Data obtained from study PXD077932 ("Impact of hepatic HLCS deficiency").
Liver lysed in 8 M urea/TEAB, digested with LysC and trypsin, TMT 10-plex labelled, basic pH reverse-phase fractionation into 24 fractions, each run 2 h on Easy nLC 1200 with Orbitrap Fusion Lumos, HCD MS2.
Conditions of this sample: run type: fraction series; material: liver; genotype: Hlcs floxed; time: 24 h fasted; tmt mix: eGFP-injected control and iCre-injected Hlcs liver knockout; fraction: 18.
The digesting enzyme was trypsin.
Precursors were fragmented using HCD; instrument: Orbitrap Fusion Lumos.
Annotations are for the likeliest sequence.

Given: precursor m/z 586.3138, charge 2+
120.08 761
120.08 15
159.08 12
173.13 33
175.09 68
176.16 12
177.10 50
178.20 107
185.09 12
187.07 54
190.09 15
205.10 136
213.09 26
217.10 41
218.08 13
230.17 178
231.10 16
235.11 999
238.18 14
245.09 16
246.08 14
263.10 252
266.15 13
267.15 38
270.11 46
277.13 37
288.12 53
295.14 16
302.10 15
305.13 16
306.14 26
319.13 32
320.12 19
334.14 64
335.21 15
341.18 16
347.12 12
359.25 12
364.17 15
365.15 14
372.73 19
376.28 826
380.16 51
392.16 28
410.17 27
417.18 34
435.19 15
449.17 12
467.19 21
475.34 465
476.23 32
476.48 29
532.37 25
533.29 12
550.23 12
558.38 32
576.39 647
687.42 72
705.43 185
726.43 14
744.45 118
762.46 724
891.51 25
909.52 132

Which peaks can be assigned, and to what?
y1 +K[+229.1629]	376.28
y2 +V	475.34
y3 +T	576.39
y4 +E	705.43
y5 +G	762.46
y6 +F	909.52
b2 +DF	263.10
b3 +F	410.17
b4 +G	467.19
y1-NH3	359.25
y3-H2O	558.38
y4-H2O	687.42
y5-H2O	744.45
y5-H2O²⁺	372.73
y6-H2O	891.51
b2-H2O	245.09
b3-H2O	392.16
a2	235.11
int. GE-CO	159.08
int. FG-CO	177.10
int. GE	187.07
int. FG	205.10
int. ET-H2O	213.09
int. ET	231.10
int. FF-CO	267.15
int. GET-H2O	270.11
int. GET	288.12
int. FF	295.14
int. FGE	334.14
int. FGET	435.19
imm(F)	120.08
tag ion	230.17

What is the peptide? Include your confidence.
1. DFFGETVK[+229.1629] (prob. 0.99)